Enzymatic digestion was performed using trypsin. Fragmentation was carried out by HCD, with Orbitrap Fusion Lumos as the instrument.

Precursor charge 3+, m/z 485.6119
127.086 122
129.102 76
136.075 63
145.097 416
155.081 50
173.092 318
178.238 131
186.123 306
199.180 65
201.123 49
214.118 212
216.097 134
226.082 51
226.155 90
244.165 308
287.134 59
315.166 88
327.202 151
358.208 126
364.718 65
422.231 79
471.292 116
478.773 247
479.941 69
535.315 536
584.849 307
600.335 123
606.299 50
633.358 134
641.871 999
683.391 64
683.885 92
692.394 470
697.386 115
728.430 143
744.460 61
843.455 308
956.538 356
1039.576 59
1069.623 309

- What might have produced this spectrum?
  ATNVLLDKELNPK
Conf.: firm

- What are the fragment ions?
  129.102 y1-H2O; 145.097 a2; 155.081 b2-H2O; 173.092 b2; 186.123 internal NV-CO; 214.118 internal NV; 216.097 internal TN; 226.155 y2-H2O; 244.165 y2; 287.134 b3; 315.166 internal TNV; 327.202 internal NVL; 358.208 y3; 364.718 y6^2+; 422.231 y7^2+; 471.292 y4; 478.773 y8^2+; 535.315 y9^2+; 584.849 y10^2+; 600.335 y5; 633.358 y11-NH3^2+; 641.871 y11^2+; 683.391 y12-H2O^2+; 683.885 y12-NH3^2+; 692.394 y12^2+; 728.430 y6; 843.455 y7; 956.538 y8; 1069.623 y9